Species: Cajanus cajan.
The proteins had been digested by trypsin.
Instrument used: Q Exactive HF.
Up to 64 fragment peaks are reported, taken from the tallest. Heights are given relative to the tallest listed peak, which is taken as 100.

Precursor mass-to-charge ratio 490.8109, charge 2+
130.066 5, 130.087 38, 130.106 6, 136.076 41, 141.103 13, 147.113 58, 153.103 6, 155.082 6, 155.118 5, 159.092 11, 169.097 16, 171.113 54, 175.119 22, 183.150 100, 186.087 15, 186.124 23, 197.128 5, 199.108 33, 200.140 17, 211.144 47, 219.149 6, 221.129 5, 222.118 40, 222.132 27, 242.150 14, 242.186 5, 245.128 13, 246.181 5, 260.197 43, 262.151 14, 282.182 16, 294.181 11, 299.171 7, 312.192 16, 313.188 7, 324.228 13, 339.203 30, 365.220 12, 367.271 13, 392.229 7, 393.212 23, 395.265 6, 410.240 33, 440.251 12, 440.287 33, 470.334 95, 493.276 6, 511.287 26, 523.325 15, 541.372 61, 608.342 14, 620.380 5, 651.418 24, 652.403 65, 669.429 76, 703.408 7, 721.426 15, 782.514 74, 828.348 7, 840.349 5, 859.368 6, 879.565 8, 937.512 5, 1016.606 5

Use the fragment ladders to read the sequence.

The precursor ion at m/z 490.8109 carries charge 2+, so its neutral mass is 979.607 Da.

y ions, from the C-terminus, starting at water plus a proton (19.018):
y1 147.113: +128.095 = K
y2 260.197: +113.084 = L/I
y4 470.334: +210.137 = maybe L/I + P; order not shown
y5 541.372: +71.038 = A
y6 669.429: +128.057 = Q
y7 782.514: +113.085 = L/I
y8 879.565: +97.051 = P
The whole peptide (MH+) lies 101.05 above the last y ion, matching T

b ions in order from the N-terminus, measured from a proton (1.007):
b2 199.108: +198.101 = maybe P + T; order not shown
b3 312.192: +113.084 = L/I
b4 440.251: +128.059 = Q
b5 511.287: +71.036 = A
b6 608.342: +97.055 = P
b7 721.426: +113.084 = L/I
Final b -> MH+ less water: 241.18 = maybe K + L/I; order not shown

The matching sequence is TPIQAPIIK, which has a calculated mass of 979.607 Da. The masses do not tell L from I, so that choice is not read from the ladders.

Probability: 99%
Ions assigned: {"130.09": "y(1)-NH3", "141.10": "AP-CO internal", "147.11": "y(1)", "169.10": "AP internal", "171.11": "a(2)", "183.15": "PI-CO internal", "199.11": "b(2)", "211.14": "PI internal", "242.15": "IQ internal", "242.19": "y(2)-H2O", "260.20": "y(2)", "282.18": "API internal", "294.18": "b(3)-H2O", "312.19": "b(3)", "313.19": "IQA internal", "324.23": "PII internal", "339.20": "PIQ internal", "395.27": "APII internal", "410.24": "PIQA internal", "440.25": "b(4)", "440.29": "y(8)++", "470.33": "y(4)", "493.28": "b(5)-H2O", "511.29": "b(5)", "541.37": "y(5)", "608.34": "b(6)", "620.38": "PIQAPI internal", "652.40": "y(6)-NH3", "669.43": "y(6)", "703.41": "b(7)-H2O", "721.43": "b(7)", "782.51": "y(7)", "879.57": "y(8)"}